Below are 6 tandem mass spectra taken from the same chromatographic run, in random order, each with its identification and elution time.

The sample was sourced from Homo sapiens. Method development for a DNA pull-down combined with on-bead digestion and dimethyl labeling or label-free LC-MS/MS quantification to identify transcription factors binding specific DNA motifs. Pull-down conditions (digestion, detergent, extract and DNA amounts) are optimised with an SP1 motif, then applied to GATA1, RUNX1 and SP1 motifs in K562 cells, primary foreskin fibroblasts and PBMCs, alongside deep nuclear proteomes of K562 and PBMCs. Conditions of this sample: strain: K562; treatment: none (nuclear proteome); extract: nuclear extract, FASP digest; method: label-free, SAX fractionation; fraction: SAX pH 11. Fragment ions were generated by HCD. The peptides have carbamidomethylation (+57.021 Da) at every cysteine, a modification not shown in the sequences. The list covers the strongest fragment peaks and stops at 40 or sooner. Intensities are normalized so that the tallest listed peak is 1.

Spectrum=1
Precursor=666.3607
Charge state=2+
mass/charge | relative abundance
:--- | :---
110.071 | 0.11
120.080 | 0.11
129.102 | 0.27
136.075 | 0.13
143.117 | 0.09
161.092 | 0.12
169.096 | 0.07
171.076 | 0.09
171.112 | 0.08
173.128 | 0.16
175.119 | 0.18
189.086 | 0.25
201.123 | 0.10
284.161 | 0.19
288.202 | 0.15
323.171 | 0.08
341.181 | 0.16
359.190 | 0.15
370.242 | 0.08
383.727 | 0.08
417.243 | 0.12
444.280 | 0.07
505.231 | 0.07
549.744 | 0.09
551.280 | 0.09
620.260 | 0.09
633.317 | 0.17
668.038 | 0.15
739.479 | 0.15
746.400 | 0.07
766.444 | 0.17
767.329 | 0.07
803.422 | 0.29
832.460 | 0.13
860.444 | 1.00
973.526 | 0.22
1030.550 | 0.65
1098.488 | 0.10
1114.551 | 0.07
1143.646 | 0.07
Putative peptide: TSIGLGGLTDELR
How sure: firm
Labelled peaks: 143.117 int. IG-CO; 161.092 a2; 171.076 b2-H2O; 171.112 int. IG; 173.128 int. SI-CO; 175.119 y1; 189.086 b2; 201.123 int. SI; 284.161 b3-H2O; 288.202 y2; 341.181 b4-H2O; 359.190 b4; 417.243 y3; 633.317 y5; 746.400 y6; 803.422 y7; 860.444 y8; 973.526 y9; 1030.550 y10
Elution time: 216.2 minutes

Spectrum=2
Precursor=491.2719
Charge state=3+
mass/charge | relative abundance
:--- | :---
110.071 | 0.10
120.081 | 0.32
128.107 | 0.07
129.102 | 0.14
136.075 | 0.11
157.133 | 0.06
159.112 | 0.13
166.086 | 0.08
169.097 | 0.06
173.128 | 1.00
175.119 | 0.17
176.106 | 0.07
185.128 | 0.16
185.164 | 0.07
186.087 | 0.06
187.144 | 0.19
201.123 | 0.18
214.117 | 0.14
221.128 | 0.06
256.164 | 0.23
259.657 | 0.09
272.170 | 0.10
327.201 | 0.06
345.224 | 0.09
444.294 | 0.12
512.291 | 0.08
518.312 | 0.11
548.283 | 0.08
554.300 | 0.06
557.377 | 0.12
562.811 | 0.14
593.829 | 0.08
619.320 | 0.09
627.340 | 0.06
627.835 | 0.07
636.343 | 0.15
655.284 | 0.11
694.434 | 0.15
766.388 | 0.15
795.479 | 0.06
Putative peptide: TVFTNNTHIVAVR
How sure: firm
Labelled peaks: 110.071 immonium H; 120.081 immonium F; 173.128 a2; 175.119 y1; 201.123 b2; 345.224 y3; 444.294 y4; 512.291 y9++; 554.300 y10-NH3++; 557.377 y5; 562.811 y10++; 627.340 y11-H2O++; 627.835 y11-NH3++; 636.343 y11++; 694.434 y6; 795.479 y7
Elution time: 100.5 minutes

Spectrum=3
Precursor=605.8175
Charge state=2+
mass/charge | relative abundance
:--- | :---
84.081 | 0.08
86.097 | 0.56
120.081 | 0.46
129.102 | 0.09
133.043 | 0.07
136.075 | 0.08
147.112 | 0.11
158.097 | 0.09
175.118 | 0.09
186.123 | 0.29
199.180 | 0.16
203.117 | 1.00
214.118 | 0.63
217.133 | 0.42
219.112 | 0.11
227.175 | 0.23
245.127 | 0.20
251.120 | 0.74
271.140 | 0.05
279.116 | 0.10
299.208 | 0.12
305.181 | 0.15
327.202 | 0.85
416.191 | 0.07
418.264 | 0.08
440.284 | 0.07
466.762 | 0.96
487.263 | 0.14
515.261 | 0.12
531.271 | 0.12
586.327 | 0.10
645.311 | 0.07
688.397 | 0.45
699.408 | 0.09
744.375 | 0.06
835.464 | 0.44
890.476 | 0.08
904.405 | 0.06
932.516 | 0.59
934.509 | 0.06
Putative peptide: FMPFGNVISAK
How sure: firm
Labelled peaks: 84.081 immonium K-NH3; 86.097 immonium L/I; 120.081 immonium F; 129.102 y1-H2O; 147.112 y1; 186.123 int. NV-CO; 214.118 int. NV; 217.133 int. PF-CO; 245.127 int. PF; 251.120 a2; 271.140 int. GNV; 279.116 b2; 305.181 y3; 327.202 int. NVI; 416.191 int. PFGN; 418.264 y4; 466.762 y9++; 515.261 int. PFGNV; 688.397 y7; 835.464 y8; 932.516 y9
Elution time: 212.8 minutes

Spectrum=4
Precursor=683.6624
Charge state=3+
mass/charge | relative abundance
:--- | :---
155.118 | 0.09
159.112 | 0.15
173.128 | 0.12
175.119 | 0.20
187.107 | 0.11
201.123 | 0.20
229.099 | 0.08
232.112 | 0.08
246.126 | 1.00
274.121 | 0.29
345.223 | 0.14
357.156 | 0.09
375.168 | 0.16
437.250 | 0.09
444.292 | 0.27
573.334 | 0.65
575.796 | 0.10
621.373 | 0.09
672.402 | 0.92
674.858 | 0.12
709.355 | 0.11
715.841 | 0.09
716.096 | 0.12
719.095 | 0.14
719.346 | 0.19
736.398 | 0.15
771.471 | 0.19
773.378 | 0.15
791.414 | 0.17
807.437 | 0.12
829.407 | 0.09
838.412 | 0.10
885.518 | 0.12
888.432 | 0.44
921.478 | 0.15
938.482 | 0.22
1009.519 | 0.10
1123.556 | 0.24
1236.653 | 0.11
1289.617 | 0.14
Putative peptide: CLTEGAKDECNVVEVVAR
How sure: firm
Labelled peaks: 175.119 y1; 246.126 a2; 274.121 b2; 345.223 y3; 357.156 b3-H2O; 375.168 b3; 444.292 y4; 573.334 y5; 672.402 y6; 709.355 y12++; 771.471 y7; 773.378 y14++; 885.518 y8; 888.432 y16++; 1289.617 y11
Elution time: 138.7 minutes

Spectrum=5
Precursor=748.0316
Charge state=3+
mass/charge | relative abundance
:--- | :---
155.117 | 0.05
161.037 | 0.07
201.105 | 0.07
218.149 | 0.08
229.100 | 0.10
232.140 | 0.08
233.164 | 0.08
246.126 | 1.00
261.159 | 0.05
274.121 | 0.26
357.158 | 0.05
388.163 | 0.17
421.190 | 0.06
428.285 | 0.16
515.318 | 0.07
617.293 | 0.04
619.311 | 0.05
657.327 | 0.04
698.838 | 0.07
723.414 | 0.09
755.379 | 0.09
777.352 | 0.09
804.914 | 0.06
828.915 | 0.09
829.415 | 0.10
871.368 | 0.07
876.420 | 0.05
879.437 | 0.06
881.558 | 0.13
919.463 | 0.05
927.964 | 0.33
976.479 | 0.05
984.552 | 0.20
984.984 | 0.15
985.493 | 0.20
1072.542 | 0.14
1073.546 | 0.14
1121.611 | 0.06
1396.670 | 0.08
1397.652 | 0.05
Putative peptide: CINPTFICDHPQIMSPLAK
How sure: firm
Labelled peaks: 218.149 y2; 233.164 int. FI-CO; 246.126 a2; 261.159 int. FI; 274.121 b2; 388.163 b3; 421.190 int. FIC; 428.285 y4; 515.318 y5; 698.838 y12++; 755.379 y13++; 828.915 y14++; 829.415 y14++ isotope; 879.437 y15++; 927.964 y16++; 976.479 y17-NH3++; 984.552 y9; 984.984 y17++; 985.493 y17++ isotope; 1121.611 y10; 1396.670 y12
Elution time: 232.9 minutes

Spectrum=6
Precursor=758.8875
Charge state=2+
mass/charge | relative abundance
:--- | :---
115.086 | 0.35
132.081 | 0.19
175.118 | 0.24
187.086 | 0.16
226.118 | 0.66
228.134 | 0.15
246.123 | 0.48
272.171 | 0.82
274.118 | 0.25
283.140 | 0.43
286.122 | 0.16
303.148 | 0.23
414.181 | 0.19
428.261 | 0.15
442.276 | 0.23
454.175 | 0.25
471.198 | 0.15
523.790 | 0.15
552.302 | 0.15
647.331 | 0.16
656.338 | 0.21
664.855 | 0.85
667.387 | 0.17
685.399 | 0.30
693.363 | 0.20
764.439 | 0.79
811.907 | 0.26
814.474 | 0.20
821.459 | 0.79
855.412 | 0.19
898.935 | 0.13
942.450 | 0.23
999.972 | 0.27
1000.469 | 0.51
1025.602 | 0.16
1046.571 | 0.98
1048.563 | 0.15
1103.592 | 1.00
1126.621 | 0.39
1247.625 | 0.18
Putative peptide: MGPQGPQGPPQGLPR
How sure: firm
Labelled peaks: 175.118 y1; 226.118 int. PQ; 272.171 y2; 283.140 int. GPQ; 286.122 b3; 414.181 b4; 442.276 y4; 454.175 b5-NH3; 471.198 b5; 523.790 y10++; 552.302 y11++; 656.338 y13-NH3++; 664.855 y13++; 667.387 y6; 693.363 y14++; 764.439 y7; 821.459 y8; 1046.571 y10; 1103.592 y11
Elution time: 108.5 minutes